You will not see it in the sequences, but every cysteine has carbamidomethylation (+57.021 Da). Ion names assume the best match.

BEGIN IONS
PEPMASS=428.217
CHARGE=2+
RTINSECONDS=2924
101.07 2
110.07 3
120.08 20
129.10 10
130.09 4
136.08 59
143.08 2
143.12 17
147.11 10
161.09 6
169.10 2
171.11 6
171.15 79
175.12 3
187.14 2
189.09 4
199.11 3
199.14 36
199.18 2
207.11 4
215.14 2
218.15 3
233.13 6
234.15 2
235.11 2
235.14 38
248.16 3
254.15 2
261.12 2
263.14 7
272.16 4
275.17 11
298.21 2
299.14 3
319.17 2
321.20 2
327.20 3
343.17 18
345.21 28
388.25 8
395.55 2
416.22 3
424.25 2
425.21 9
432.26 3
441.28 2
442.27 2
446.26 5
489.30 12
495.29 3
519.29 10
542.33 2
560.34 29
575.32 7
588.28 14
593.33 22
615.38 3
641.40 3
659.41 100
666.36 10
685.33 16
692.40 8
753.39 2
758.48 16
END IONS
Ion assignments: immonium Y (136.08); a2 (143.12); b2 (171.11); y1 (175.12); y5++ (343.17); y3 (425.21); y4 (588.28); y5 (685.33)
Top hit: GIPYSYR
Est. probability: 90%
Other possibilities: none found
Elemental formula: C40H58N10O11
Monoisotopic mass: 854.4287 Da
Explained intensity: 20%
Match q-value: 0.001
Observed mass: 854.419 Da
Stretches of unproven order: G1-I2, S5-Y6
Likely also present: YVFTPTK, 2+, precursor 428.24. Ions: y1 (147.11); y2 (248.16); b2 (263.14); y3 (345.21); y4 (446.26); y5 (593.33); y6 (692.40)

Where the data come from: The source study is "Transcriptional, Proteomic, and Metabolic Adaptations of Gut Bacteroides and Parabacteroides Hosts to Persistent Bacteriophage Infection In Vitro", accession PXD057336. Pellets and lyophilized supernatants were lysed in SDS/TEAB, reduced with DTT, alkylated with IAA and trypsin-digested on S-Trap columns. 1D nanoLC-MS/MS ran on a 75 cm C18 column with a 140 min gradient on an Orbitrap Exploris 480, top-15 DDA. The digestion used trypsin. The instrument was Orbitrap Exploris 480, and the fragmentation method was HCD.